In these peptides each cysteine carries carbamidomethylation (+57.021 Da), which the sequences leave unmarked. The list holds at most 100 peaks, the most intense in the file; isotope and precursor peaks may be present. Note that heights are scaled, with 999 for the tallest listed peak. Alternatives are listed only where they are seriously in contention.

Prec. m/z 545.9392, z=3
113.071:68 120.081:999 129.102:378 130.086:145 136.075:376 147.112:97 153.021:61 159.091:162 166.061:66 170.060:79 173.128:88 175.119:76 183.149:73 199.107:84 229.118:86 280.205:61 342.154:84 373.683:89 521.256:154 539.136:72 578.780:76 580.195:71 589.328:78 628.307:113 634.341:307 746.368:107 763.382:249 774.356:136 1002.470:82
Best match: GFHLGDFVELTSGEK
Probability: 0.90
Precursor mass error: +1.1 ppm
Bond coverage: 6 of 14
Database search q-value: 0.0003
Neutral mass: 1634.796 Da
Residues the ladder does not order: G1-H3, L4-F7, T11-E14
Interpreted peaks:
ion	m/z
imm. F	120.081
y1-H2O	129.102
y1-NH3	130.086
y1	147.112
internal-VE	229.118
b3	342.154
y7-NH3++	373.683
y5	521.256
y6	634.341
y7	763.382
b7	774.356
b9	1002.470

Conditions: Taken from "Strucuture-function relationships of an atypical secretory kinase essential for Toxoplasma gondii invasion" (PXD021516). The origin of the sample is Toxoplasma gondii GT1. The digestion used trypsin. Data were collected on Q Exactive Plus.